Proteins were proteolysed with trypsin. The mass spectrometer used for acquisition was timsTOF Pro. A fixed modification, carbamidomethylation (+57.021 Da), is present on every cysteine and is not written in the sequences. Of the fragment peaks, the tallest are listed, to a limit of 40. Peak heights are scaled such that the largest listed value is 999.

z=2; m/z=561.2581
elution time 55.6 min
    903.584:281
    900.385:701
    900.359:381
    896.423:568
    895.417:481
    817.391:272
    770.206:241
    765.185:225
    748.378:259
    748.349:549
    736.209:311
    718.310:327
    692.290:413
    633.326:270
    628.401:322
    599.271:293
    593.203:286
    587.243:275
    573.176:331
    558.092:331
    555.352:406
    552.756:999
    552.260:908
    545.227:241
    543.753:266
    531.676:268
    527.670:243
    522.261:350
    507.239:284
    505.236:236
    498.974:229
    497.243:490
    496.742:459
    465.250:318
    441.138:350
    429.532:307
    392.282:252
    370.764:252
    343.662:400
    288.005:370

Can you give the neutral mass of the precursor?
A neutral mass of 1120.502 Da follows from (m/z − 1.00728) × 2.

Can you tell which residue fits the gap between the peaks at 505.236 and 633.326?
The observed gap, 128.090, agrees with the residue mass of lysine (K), 128.095.

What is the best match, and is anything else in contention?
EPFDKWDGK
Posterior probability: 0.99
Other candidates: none found

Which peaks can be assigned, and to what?
mz,ion
505.236,y(4)
633.326,y(5) +K
748.349,y(6) +D
895.417,y(7) +F
496.742,y(8) 2+ +P
599.271,b(5)-H2O
900.385,b(7)-H2O
552.260,precursor-H2O 2+
552.756,precursor-NH3 2+
545.227,int. DKWD
497.243,y(8) 2+ isotope

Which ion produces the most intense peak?
Peak at m/z 552.756, assigned precursor-NH3 2+: the whole peptide after loss of ammonia.